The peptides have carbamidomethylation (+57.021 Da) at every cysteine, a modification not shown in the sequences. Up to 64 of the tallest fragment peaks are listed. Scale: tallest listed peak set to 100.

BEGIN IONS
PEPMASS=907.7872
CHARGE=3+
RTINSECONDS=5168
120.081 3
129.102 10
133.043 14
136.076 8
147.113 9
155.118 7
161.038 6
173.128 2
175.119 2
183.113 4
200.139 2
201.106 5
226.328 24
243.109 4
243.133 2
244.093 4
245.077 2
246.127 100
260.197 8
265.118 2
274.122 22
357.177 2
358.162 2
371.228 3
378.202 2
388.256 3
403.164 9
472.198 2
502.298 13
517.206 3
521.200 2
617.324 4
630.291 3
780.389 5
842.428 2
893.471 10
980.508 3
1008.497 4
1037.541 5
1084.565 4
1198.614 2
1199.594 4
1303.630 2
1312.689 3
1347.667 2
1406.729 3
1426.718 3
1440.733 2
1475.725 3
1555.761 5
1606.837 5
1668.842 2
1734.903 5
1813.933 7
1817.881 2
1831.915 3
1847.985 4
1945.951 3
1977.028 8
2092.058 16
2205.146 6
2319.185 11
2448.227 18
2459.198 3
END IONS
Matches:
1. CIENLDELQSLRELDLYDNQIK (prob. 99%)
Modified residues: only the fixed ones
Calculated monoisotopic mass: 2720.3327 Da
Matched intensity: 73%
Identified fragments: 147.113 -> y1 | 260.197 -> y2 | 388.256 -> y3 | 502.298 -> y4 | 617.324 -> y5 | 780.389 -> y6 | 893.471 -> y7 | 1008.497 -> y8 | 1406.729 -> y11 | 1606.837 -> y13 | 1734.903 -> y14 | 1847.985 -> y15 | 1977.028 -> y16 | 2092.058 -> y17 | 2205.146 -> y18 | 2319.185 -> y19 | 2448.227 -> y20 | 274.122 -> b2 | 403.164 -> b3 | 517.206 -> b4 | 630.291 -> b5 | 129.102 -> y1-H2O | 371.228 -> y3-NH3 | 980.508 -> y16-NH3++ | 133.043 -> a1 | 246.127 -> a2 | 243.109 -> int. NQ | 243.133 -> int. IE | 244.093 -> int. EN | 245.077 -> int. DE | 357.177 -> int. IEN | 358.162 -> int. LDE | 521.200 -> int. YDNQ | 136.076 -> immonium Y

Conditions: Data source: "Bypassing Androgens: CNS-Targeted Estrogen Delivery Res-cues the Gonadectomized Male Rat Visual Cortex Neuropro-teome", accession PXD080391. The sample originates from Rattus norvegicus. The sample: strain: Brown Norway; material: visual cortex. The digesting enzyme was trypsin. Mass spectrometer: Orbitrap Exploris 480.